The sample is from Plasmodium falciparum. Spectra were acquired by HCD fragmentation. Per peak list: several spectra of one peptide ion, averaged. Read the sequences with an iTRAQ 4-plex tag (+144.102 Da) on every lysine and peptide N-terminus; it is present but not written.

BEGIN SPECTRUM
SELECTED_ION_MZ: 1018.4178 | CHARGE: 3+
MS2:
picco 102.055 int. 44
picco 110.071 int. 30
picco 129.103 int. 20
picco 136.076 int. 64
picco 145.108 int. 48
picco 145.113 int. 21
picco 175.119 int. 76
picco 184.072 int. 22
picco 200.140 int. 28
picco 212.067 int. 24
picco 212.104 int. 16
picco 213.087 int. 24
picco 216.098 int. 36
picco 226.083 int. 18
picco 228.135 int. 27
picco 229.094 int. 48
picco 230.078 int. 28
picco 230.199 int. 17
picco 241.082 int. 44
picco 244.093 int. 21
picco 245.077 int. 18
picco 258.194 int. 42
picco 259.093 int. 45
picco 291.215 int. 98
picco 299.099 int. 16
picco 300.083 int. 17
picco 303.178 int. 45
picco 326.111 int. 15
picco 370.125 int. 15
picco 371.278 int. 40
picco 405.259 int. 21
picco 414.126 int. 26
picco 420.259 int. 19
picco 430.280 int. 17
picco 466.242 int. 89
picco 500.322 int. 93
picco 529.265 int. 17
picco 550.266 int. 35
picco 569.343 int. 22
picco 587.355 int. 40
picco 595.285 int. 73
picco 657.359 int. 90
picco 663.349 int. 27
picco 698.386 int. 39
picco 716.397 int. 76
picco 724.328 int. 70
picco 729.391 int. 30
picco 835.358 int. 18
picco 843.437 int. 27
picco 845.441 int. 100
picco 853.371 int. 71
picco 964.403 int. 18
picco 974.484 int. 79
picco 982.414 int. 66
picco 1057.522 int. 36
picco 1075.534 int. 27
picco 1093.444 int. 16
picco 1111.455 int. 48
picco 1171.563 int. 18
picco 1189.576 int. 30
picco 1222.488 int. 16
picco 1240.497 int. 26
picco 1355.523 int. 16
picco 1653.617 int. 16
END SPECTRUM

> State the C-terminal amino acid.
R, arginine.

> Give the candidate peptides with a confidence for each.
IIESEEETNINS(ph)DDEEEEEEYQR (very high, 99%)

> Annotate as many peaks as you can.
| m/z | ion |
|---|---|
| 102.055 | imm(E) |
| 136.076 | imm(Y) |
| 145.108 | intact tag |
| 175.119 | y1 |
| 200.140 | internal NI-CO |
| 216.098 | internal TN |
| 228.135 | internal NI |
| 230.199 | a1 |
| 241.082 | internal EE-H2O |
| 245.077 | internal DE |
| 258.194 | b1 |
| 259.093 | internal EE |
| 303.178 | y2 |
| 371.278 | b2 |
| 466.242 | y3 |
| 500.322 | b3 |
| 569.343 | b4-H2O |
| 587.355 | b4 |
| 595.285 | y4 |
| 698.386 | b5-H2O |
| 716.397 | b5 |
| 724.328 | y5 |
| 835.358 | y6-H2O |
| 845.441 | b6 |
| 853.371 | y6 |
| 964.403 | y7-H2O |
| 974.484 | b7 |
| 982.414 | y7 |
| 1057.522 | b8-H2O |
| 1075.534 | b8 |
| 1093.444 | y8-H2O |
| 1111.455 | y8 |
| 1171.563 | b9-H2O |
| 1189.576 | b9 |
| 1222.488 | y9-H2O |
| 1240.497 | y9 |
| 1355.523 | y10 |
| 1653.617 | y13-H3PO4 |

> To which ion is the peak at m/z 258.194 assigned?
The ion at m/z 258.194 is b1, corresponding to the first residue (I), charge 1+.